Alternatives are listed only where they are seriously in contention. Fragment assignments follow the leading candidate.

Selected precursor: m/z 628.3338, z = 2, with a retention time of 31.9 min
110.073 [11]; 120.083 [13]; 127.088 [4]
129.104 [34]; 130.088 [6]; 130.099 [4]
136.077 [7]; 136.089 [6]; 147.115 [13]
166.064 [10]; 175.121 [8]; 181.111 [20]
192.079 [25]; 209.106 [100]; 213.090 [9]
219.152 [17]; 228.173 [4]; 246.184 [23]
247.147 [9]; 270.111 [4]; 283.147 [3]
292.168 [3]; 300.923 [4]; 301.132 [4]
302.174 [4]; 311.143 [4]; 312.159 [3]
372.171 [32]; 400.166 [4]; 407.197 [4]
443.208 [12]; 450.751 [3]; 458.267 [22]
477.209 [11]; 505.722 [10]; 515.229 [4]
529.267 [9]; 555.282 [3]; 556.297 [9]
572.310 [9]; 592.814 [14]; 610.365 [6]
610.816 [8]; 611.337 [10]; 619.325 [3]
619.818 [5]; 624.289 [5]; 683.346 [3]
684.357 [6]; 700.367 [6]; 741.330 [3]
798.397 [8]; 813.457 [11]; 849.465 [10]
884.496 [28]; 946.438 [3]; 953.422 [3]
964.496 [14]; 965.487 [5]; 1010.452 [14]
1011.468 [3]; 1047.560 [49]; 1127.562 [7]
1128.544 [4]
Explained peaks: y1 +K = 147.115, y2 +V = 246.184, y4 +PD = 458.267, y5 +N = 572.310, y6 +Q = 700.367, y7 +L = 813.457, y8 +A = 884.496, y9 +Y = 1047.560, y10++ +H = 592.814, b2 +AH = 209.106, b3 +Y = 372.171, b4 +A = 443.208, b5 +L = 556.297, b6 +Q = 684.357, b7 +N = 798.397, b10++ +PDV = 555.282, y1-H2O = 129.104, y1-NH3 = 130.088, y2-H2O = 228.173, y6-NH3 = 683.346, a2 = 181.111, precursor-H2O++ = 619.325, precursor-NH3++ = 619.818, internal PD = 213.090, internal HY = 301.132, internal PDV = 312.159, imm(H) = 110.073, imm(Y) = 136.077
Best candidate: AHYALQNPDVK
Match confidence: confident
Modifications: none | Monoisotopic mass: 1254.6357 Da | Bonds covered: 9 of 10 | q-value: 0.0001 | Neutral mass: 1254.653 Da

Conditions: Recorded for this sample: material: bacterial cells; medium: meat simulation medium; time: exponential growth phase. The digest was prepared with trypsin. Mass spectrometer Q Exactive HF-X, fragmentation HCD.